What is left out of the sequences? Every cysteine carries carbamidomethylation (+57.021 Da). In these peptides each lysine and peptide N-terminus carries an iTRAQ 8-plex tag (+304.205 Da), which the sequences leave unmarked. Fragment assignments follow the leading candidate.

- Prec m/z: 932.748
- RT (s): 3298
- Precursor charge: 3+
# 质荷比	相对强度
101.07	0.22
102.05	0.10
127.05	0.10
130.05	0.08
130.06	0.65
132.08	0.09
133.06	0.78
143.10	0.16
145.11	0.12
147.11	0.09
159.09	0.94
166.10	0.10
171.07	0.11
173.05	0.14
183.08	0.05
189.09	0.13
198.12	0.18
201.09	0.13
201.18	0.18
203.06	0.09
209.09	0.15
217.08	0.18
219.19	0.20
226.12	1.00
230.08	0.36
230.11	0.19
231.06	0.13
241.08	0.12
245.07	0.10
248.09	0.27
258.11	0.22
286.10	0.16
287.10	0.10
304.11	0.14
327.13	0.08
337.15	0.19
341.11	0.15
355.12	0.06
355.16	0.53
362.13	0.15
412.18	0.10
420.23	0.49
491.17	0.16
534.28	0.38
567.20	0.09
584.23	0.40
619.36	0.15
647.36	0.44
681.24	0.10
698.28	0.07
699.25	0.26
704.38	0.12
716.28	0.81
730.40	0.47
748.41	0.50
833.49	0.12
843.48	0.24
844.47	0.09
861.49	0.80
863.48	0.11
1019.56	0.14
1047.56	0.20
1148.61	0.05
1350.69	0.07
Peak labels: 101.07 is imm(Q) | 102.05 is imm(E) | 133.06 is y(1) | 159.09 is imm(W) | 171.07 is int(TS-H2O) | 173.05 is int(GD) | 183.08 is int(EA-H2O) | 189.09 is int(TS) | 198.12 is int(PQ-CO) | 201.09 is int(EA) | 203.06 is int(SD) | 217.08 is int(DT) | 226.12 is int(PQ) | 230.08 is y(2)-H2O | 230.11 is int(TQ) | 231.06 is y(2)-NH3 | 245.07 is int(DE) | 248.09 is y(2) | 258.11 is int(QE) | 286.10 is int(TSD-H2O) | 287.10 is y(3)-H2O | 304.11 is int(TSD) | 337.15 is int(EPQ-H2O) | 355.16 is int(EPQ) | 362.13 is y(4) | 412.18 is int(PQEG) | 420.23 is b(1) | 491.17 is y(5) | 534.28 is b(2) | 584.23 is int(PQEGGD) | 619.36 is a(3) | 647.36 is b(3) | 699.25 is y(7)-NH3 | 716.28 is y(7) | 730.40 is b(4)-H2O | 748.41 is b(4) | 833.49 is a(5) | 843.48 is b(5)-H2O | 844.47 is b(5)-NH3 | 861.49 is b(5) | 1047.56 is b(6) | 1148.61 is b(7)
Assignment: DNLTLWTSDTQGDEAEPQEGGDN
Match confidence: confident, 99%
Alternatives: none close
Modified residues: only the fixed ones
Calculated monoisotopic mass: 2795.2313 Da
Intensity explained: 80%
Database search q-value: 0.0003
Source protein: 14-3-3 protein zeta (14-3-3zeta, P29310)
Organism: Drosophila melanogaster
Observed mass: 2795.222 Da

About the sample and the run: Sample from Drosophila melanogaster. Recorded for this sample: material: male reproductive system (testis, accessory gland, ejaculatory duct, ejaculatory bulb); extract: TiO2 phosphopeptide enrichment; mixed conditions: Wolbachia wMel-infected and uninfected males, 3 replicates each. Proteins were digested with trypsin. The instrument was Q Exactive HF, and the fragmentation method was HCD.